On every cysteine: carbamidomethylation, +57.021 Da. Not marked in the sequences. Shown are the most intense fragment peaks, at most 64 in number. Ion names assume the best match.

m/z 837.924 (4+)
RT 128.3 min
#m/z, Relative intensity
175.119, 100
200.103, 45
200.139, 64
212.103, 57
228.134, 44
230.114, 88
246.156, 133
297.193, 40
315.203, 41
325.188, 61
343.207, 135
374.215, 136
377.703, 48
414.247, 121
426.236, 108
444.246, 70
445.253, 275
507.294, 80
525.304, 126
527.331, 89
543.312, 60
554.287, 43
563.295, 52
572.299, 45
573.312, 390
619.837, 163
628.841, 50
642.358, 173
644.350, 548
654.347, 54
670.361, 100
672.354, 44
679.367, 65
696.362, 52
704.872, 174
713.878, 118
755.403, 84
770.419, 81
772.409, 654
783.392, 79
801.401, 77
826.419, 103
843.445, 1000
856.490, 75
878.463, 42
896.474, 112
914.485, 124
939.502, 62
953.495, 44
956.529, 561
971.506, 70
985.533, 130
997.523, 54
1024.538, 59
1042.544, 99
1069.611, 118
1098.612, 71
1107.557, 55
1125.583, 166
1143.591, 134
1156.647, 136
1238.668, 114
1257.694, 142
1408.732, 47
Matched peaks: 175.119 [y1]; 246.156 [y2]; 343.207 [y3]; 414.247 [y4]; 527.331 [y5]; 642.358 [y6]; 856.490 [y8]; 985.533 [y9]; 1098.612 [y10]; 228.134 [b3]; 200.139 [a3]
Best candidate: GIGATENAEGFTTQTMVADTAALIETLDIAPAR
Confidence: strong, 90%
Modified residues: none; Theoretical neutral mass: 3347.6555 Da; Explained intensity: 13%; Bonds covered: 10 of 32; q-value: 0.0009; Species: Mycobacterium tuberculosis; Precursor neutral mass: 3347.667 Da; Order not shown by the fragments: G1-G3, A4-L23, T26-L27

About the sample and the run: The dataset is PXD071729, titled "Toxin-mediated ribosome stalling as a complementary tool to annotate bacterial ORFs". The sample originates from Mycobacterium tuberculosis H37Rv. The proteins were cleaved with trypsin. Instrument of acquisition: Orbitrap Eclipse.